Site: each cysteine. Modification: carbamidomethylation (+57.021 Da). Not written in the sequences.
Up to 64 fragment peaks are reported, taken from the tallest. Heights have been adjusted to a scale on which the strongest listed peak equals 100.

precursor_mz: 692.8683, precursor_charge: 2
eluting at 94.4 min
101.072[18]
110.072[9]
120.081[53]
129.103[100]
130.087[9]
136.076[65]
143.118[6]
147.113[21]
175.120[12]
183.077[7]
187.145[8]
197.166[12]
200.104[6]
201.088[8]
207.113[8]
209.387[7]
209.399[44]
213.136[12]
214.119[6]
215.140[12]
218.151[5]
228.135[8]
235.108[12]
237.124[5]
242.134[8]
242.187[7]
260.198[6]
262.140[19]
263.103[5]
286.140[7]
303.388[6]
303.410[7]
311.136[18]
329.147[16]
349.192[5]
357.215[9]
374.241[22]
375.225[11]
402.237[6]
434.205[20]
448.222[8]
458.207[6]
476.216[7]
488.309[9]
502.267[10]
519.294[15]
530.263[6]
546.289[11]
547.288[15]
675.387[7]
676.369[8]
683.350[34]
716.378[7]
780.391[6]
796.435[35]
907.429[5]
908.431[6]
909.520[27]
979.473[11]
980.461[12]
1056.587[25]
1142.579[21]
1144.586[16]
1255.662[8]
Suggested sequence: EAQFIIHEIER
How sure: confident
Modifications: none | Error: +5.3 ppm | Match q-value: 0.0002 | Observed mass: 1383.722 Da | Residues whose order the peaks leave open: E1-A2, E8-E10
Marked peaks:
101.072[18] immonium Q
110.072[9] immonium H
120.081[53] immonium F
129.103[100] unassigned
130.087[9] unassigned
136.076[65] unassigned
143.118[6] unassigned
147.113[21] unassigned
175.120[12] y1
183.077[7] b2-H2O
187.145[8] unassigned
197.166[12] unassigned
200.104[6] unassigned
201.088[8] b2
207.113[8] unassigned
209.387[7] unassigned
209.399[44] unassigned
213.136[12] unassigned
214.119[6] unassigned
215.140[12] unassigned
218.151[5] unassigned
228.135[8] unassigned
235.108[12] unassigned
237.124[5] unassigned
242.134[8] unassigned
242.187[7] unassigned
260.198[6] unassigned
262.140[19] unassigned
263.103[5] unassigned
286.140[7] unassigned
303.388[6] unassigned
303.410[7] unassigned
311.136[18] b3-H2O
329.147[16] b3
349.192[5] unassigned
357.215[9] unassigned
374.241[22] unassigned
375.225[11] unassigned
402.237[6] unassigned
434.205[20] unassigned
448.222[8] a4
458.207[6] b4-H2O
476.216[7] b4
488.309[9] unassigned
502.267[10] unassigned
519.294[15] unassigned
530.263[6] unassigned
546.289[11] y4
547.288[15] unassigned
675.387[7] unassigned
676.369[8] unassigned
683.350[34] y5
716.378[7] unassigned
780.391[6] unassigned
796.435[35] y6
907.429[5] unassigned
908.431[6] unassigned
909.520[27] y7
979.473[11] unassigned
980.461[12] unassigned
1056.587[25] y8
1142.579[21] unassigned
1144.586[16] unassigned
1255.662[8] unassigned

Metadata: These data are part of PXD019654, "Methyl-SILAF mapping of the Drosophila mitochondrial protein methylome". The sample is from Drosophila melanogaster. Proteins were cut into peptides with trypsin. Precursors were fragmented using HCD.